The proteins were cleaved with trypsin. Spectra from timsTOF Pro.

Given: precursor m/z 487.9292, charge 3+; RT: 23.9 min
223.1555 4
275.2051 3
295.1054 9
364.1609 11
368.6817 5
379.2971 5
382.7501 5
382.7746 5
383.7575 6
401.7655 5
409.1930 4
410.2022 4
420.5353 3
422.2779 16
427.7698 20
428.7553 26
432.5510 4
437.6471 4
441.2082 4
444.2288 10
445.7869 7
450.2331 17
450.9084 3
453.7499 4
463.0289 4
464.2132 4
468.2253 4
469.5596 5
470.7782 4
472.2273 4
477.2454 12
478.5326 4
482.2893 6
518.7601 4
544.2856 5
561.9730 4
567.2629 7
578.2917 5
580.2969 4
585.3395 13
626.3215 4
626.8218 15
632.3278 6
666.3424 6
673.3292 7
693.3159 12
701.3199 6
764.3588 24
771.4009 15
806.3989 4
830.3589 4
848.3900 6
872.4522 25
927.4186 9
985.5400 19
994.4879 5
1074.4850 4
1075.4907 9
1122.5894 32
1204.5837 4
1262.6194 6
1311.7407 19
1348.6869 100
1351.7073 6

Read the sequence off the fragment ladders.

The precursor m/z of 487.9292 at charge 3+ translates to a neutral mass of 1460.766 Da.

y series, read from the C-terminus, beginning at water plus a proton (19.018):
y2 275.2051: +256.1873 = maybe K + K
y3 422.2779: +147.0728 = F
y4 585.3395: +163.0616 = Y
y? 771.4009: +186.0614 = a mass that would fit W, or A + D, or E + G
y? 872.4522: +101.0513 = T
y? 985.5400: +113.0878 = L/I
y? 1122.5894: +137.0494 = H
y? 1348.6869: +226.0975 = a mass that would fit E + P
Delta (MH+ - last y): 113.09 = L/I

b ladder (N-terminus first), start = proton (1.007):
b? 477.2454: +476.2381 = a gap that this step does not resolve
b? 806.3989: +329.1535 = a gap that this step does not resolve

Joining the ladders at b 806.3989 and y 771.4009: 115.02 = D
Joining the ladders at b 806.3989 and y 585.3395: 71.04 = A

These steps get as far as L[226.0975 Da]HLTDAYF[256.1873 Da], leaving the gaps open. L = Leu or Ile.

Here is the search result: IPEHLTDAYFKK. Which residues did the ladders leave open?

226.0975: PE, 226.095 by calculation
256.1873: KK, 256.190 by calculation
Its calculated mass is 1460.766 Da, and the precursor gives 1460.766.

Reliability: 0.99
Ion assignments: 275.2051 is y2 | 364.1609 is int PEH | 422.2779 is y3 | 450.2331 is y11(3+) | 477.2454 is b4 | 578.2917 is int PEHLT | 585.3395 is y4 | 626.3215 is y10(2+) | 666.3424 is y11-17(2+) | 693.3159 is int PEHLTD | 771.4009 is y6 | 806.3989 is b7 | 872.4522 is y7 | 985.5400 is y8 | 1122.5894 is y9 | 1348.6869 is y11